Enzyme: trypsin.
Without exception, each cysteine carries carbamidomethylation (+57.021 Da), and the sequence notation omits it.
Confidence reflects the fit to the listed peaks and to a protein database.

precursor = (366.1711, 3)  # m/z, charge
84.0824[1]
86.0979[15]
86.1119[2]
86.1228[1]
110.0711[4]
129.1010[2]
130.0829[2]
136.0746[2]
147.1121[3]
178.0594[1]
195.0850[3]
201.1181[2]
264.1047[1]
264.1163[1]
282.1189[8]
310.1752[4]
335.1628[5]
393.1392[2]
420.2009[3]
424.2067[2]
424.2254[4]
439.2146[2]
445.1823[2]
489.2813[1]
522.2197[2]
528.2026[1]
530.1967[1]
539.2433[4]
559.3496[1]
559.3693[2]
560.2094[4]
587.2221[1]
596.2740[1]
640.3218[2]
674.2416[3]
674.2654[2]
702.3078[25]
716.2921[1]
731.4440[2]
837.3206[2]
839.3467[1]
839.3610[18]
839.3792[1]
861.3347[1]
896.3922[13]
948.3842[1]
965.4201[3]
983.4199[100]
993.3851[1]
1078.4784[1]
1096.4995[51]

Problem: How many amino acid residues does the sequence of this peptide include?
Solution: 9 residues.

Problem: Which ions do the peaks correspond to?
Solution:
147.1121 y1 +K
310.1752 y2 +Y
539.2433 y4 +DN
702.3078 y5 +Y
839.3610 y6 +H
896.3922 y7 +G
983.4199 y8 +S
129.1010 y1-H2O
522.2197 y4-NH3
965.4201 y8-H2O
1096.4995 precursor
195.0850 internal-GH
282.1189 internal-SGH
393.1392 internal-YDN
445.1823 internal-SGHY
530.1967 internal-HYDN
86.0979 Imm-L/I
110.0711 Imm-H
136.0746 Imm-Y

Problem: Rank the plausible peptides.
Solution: ISGHYDNYK
Confidence: 99%
Competing matches: none found